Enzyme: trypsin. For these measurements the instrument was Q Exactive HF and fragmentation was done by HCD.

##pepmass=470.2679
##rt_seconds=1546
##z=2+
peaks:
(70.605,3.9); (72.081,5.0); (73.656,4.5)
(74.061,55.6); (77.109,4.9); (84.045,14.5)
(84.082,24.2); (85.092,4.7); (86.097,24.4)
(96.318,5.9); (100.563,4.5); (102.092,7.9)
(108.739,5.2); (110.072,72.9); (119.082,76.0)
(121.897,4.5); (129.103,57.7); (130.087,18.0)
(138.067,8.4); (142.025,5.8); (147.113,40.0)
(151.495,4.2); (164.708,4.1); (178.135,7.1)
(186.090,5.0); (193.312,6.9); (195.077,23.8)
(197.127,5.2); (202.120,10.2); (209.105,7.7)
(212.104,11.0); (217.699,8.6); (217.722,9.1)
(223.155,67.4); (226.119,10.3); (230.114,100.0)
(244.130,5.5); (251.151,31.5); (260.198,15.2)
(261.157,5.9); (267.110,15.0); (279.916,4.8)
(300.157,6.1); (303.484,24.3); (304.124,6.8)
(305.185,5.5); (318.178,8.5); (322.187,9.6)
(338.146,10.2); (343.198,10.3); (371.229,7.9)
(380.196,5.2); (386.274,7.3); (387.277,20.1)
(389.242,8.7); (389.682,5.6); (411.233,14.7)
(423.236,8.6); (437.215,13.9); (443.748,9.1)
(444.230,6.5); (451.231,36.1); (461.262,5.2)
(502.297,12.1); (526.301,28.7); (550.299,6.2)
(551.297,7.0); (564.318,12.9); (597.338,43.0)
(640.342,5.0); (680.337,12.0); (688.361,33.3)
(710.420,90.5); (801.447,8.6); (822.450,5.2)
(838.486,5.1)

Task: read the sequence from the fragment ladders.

The precursor at m/z 470.2679 with charge 2+ has a neutral mass of 938.521 Da.

y ions read from the C-terminal end; the starting point is water plus a proton (19.018):
y1 147.113: +128.095 = K
y2 260.198: +113.085 = L/I
y3 389.242: +129.044 = E
y4 526.301: +137.059 = H
y5 597.338: +71.037 = A
y6 710.420: +113.082 = L/I
y7 838.486: +128.066 = Q
Final y -> MH+: 101.04 = T

b fragments, read from the N-terminus, starting with one proton (1.007):
b2 230.114: +229.107 = a gap that could be Q + T
b3 343.198: +113.084 = L/I
b5 551.297: +208.099 = a gap that could be A + H
b6 680.337: +129.040 = E
The gap from the last b ion to the whole peptide (MH+, less water) is 241.18, which corresponds to a gap that could be K + L/I

Peptide match TQLAHELK; calc. mass 938.519 Da. The mass differences alone cannot distinguish L from I.

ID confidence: confident
Assigned peaks: {"a1": 74.061, "E-H2O immonium": 84.045, "K-NH3 immonium": 84.082, "L/I immonium": 86.097, "H immonium": 110.072, "y1-H2O": 129.103, "y1-NH3": 130.087, "y1": 147.113, "a2": 202.120, "int(AH)": 209.105, "b2-H2O": 212.104, "b2": 230.114, "y2": 260.198, "int(HE)": 267.110, "int(AHE)": 338.146, "b3": 343.198, "y3-H2O": 371.229, "int(HEL)": 380.196, "y3": 389.242, "y7-NH3^2": 411.233, "int(LAHE)": 451.231, "precursor-H2O^2": 461.262, "y4": 526.301, "b5": 551.297, "y5": 597.338, "b6": 680.337, "y6": 710.420, "y7": 838.486}
Probable co-eluting peptide: HIADLAGNK, 2+, precursor 469.76. Ions: b2 251.151, y2 261.157, y3 318.178, b3 322.187, b4 437.215, y5 502.297, b5 550.299, y7 688.361, y8 801.447